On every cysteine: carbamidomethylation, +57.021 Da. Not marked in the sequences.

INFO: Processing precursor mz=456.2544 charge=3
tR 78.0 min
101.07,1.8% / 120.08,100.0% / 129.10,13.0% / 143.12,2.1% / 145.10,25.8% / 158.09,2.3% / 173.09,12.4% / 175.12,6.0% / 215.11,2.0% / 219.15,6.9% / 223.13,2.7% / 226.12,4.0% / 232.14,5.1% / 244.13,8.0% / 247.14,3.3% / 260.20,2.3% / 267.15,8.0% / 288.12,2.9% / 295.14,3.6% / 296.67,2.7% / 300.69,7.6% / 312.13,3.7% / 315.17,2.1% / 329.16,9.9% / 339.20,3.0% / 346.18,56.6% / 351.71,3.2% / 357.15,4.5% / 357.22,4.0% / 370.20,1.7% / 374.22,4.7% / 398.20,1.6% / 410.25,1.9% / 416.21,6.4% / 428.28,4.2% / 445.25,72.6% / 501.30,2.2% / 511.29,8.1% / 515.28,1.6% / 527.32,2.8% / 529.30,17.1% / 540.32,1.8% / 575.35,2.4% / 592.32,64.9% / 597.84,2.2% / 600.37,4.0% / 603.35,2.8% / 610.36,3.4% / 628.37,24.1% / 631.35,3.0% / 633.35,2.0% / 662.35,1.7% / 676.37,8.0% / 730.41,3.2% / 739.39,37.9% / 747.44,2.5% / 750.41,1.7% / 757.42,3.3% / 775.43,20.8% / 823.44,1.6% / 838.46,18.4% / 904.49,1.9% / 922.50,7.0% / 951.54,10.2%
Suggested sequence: TADKLVFFVNGR [high, 99%]
Molecular formula: C63H99N17O17 | Protein match: Xanthine dehydrogenase/oxidase (XDH, P47989) | Protein positions: 2-13 | Precursor neutral mass: 1365.741 Da | Order taken from the database: none
Ion assignments: {"y1": 175.12, "y2": 232.14, "y3": 346.18, "y4": 445.25, "y4(2+)": 223.13, "y5": 592.32, "y5(2+)": 296.67, "y6": 739.39, "y6(2+)": 370.20, "y7": 838.46, "y8": 951.54, "y9(2+)": 540.32, "y10(2+)": 597.84, "y11(2+)": 633.35, "b2": 173.09, "b3": 288.12, "b4": 416.21, "b5": 529.30, "b6": 628.37, "b7": 775.43, "b8": 922.50, "b9(2+)": 511.29, "y1-17": 158.09, "y2-17": 215.11, "y3-17": 329.16, "b6-18": 610.36, "b7-18": 757.42, "b8-18": 904.49, "a2": 145.10, "a5": 501.30, "a6": 600.37, "a7": 747.44, "int VF-28": 219.15, "int DK": 244.13, "int VF": 247.14, "int FF-28": 267.15, "int FF": 295.14, "int ADK": 315.17, "int DKL": 357.22, "imm F": 120.08}

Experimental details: Sample species: Homo sapiens. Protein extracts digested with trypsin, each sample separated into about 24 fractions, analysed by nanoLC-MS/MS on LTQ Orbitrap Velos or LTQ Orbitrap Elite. Proteins were subjected to digestion with trypsin. Frag. method: HCD.